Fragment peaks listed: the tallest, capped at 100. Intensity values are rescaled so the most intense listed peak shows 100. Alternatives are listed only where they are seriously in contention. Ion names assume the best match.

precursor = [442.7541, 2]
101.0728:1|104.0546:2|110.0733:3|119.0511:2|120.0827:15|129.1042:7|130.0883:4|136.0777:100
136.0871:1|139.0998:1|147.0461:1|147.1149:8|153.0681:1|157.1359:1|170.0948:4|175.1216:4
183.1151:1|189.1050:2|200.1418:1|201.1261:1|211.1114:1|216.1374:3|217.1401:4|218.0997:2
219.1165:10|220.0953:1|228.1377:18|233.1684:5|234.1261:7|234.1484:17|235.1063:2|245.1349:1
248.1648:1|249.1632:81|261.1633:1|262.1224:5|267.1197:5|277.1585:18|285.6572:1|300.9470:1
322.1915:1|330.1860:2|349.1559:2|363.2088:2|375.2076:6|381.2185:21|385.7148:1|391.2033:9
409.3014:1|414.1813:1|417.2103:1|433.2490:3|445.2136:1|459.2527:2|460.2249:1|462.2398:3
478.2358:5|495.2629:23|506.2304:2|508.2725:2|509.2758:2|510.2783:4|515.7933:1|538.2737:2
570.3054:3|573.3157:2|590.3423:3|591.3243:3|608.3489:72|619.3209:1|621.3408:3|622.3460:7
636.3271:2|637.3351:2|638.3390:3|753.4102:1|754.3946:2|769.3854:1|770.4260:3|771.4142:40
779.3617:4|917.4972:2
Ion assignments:
| m/z | ion |
|---|---|
| 120.0827 | immonium F |
| 129.1042 | y1-H2O |
| 130.0883 | y1-NH3 |
| 136.0777 | immonium Y |
| 147.1149 | y1 |
| 200.1418 | int(LN-CO) |
| 216.1374 | y2-H2O |
| 228.1377 | int(LN) |
| 234.1261 | int(NF-CO) |
| 234.1484 | y2 |
| 249.1632 | a2 |
| 262.1224 | int(NF) |
| 277.1585 | b2 |
| 349.1559 | int(NFS) |
| 363.2088 | y3-H2O |
| 375.2076 | int(LNF) |
| 381.2185 | y3 |
| 391.2033 | int(YLN) |
| 462.2398 | int(LNFS) |
| 478.2358 | y4-NH3 |
| 495.2629 | y4 |
| 538.2737 | int(YLNF) |
| 590.3423 | y5-H2O |
| 591.3243 | y5-NH3 |
| 608.3489 | y5 |
| 753.4102 | y6-H2O |
| 754.3946 | y6-NH3 |
| 771.4142 | y6 |
Candidate: LYLNFSK (99%)
Calculated mass: 883.4804 Da; Precursor error: +15.0 ppm; Matched intensity: 79%; Backbone bonds with an ion: 6 of 6; Protein: Glycosyl transferase family 1 (CKN69_01955, A0A2R7ZYX0); Taxon: Carnobacterium divergens; Observed mass: 883.494 Da

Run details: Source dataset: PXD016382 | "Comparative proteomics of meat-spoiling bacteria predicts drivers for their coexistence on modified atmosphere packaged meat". Sample details: material: bacterial cells; medium: meat simulation medium; time: exponential growth phase. The protease here was trypsin. The instrument in this experiment was Q Exactive HF-X; ions were fragmented by HCD.